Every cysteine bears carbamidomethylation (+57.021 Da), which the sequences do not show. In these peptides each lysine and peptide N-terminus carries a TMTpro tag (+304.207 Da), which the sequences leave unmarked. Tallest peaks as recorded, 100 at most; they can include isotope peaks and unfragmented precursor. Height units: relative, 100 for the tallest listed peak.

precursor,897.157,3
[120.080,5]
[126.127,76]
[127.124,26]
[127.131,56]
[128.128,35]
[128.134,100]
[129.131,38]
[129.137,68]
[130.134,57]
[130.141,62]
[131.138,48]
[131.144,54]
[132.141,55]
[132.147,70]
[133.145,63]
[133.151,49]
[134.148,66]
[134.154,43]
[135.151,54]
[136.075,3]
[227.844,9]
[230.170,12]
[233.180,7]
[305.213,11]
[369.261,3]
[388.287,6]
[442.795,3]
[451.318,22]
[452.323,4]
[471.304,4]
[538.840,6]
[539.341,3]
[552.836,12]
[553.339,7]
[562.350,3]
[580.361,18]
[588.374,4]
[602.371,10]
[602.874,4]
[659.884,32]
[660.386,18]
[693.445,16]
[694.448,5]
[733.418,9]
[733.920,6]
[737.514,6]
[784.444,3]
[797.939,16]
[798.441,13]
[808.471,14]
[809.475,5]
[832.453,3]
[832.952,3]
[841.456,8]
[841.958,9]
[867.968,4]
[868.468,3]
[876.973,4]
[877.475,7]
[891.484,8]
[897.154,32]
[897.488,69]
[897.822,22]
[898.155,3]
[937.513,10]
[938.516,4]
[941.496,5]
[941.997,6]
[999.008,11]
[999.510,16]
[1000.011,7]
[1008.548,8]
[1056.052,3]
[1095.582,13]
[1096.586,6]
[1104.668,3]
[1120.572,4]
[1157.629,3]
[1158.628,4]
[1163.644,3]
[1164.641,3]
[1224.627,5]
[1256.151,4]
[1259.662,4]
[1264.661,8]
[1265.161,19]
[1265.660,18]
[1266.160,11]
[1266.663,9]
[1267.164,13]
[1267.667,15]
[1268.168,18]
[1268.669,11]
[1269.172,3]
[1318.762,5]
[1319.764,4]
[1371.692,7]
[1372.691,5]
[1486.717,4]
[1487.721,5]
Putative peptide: KFGYVDFESAEDLEK 0.99
Molecular formula: C105[13C]21H192N20[15N]6O37 | Monoisotopic mass: 2688.4468 Da | Explained intensity: 89% | Cleavages seen: 14 of 14 | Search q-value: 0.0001 | Source protein: Nucleolin (NCL, P19338) | Species: Homo sapiens
Interpreted peaks: tag reporter = 128.13, tag reporter = 126.13, tag reporter = 132.15, precursor^3 isotope = 897.49, tag reporter = 129.14, tag reporter = 134.15, tag reporter = 133.15, tag reporter = 130.14, tag reporter = 130.13, tag reporter = 127.13, tag reporter = 132.14, tag reporter = 131.14, tag reporter = 135.15, tag reporter = 133.15, tag reporter = 131.14, tag reporter = 134.15, tag reporter = 129.13, tag reporter = 128.13, precursor^3 = 897.15, b6^2 = 659.88, tag reporter = 127.12, precursor^3 2nd isotope = 897.82, y1 = 451.32, y2 = 580.36, b6^2 isotope = 660.39, b8^2 = 797.94, y3 = 693.45, b12^2 isotope = 999.51, y4 = 808.47, b8^2 isotope = 798.44, y7 = 1095.58, b4^2 = 552.84, b12^2 = 999.01, intact tag = 305.21, b5^2 = 602.37, y5 = 937.51, b7^2 = 733.42, b9^2 isotope = 841.96, y6 = 1008.55, precursor-NH3^3 = 891.48, b9^2 = 841.46, y9 = 1371.69, b10^2 isotope = 877.48, b4^2 isotope = 553.34, b12^2 2nd isotope = 1000.01, b11^2 isotope = 942.00, b1 = 737.51, b7^2 isotope = 733.92, y7 isotope = 1096.59, y10 isotope = 1487.72, b6 = 1318.76, y3 isotope = 694.45, y4 isotope = 809.48, y9 isotope = 1372.69, y8 = 1224.63, immonium F = 120.08, b11^2 = 941.50, y10 = 1486.72, b10^2 = 876.97, b6 isotope = 1319.76, y5 isotope = 938.52, b5^2 isotope = 602.87, b10-H2O^2 = 867.97, b3^2 = 471.30, y1 isotope = 452.32, b10-H2O^2 isotope = 868.47, b9-H2O^2 isotope = 832.95, y2-H2O = 562.35, b4 = 1104.67, b2^2 = 442.80, b1^2 = 369.26, b9-H2O^2 = 832.45, immonium Y = 136.08, precursor^3 3rd isotope = 898.16

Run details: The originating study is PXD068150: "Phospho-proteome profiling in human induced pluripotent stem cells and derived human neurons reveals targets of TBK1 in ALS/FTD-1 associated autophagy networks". Sample: Homo sapiens. Sample details: method: TMTpro 18-plex, Orbitrap HCD MS2. Cleavage enzyme: trypsin. Peptides were fragmented with HCD.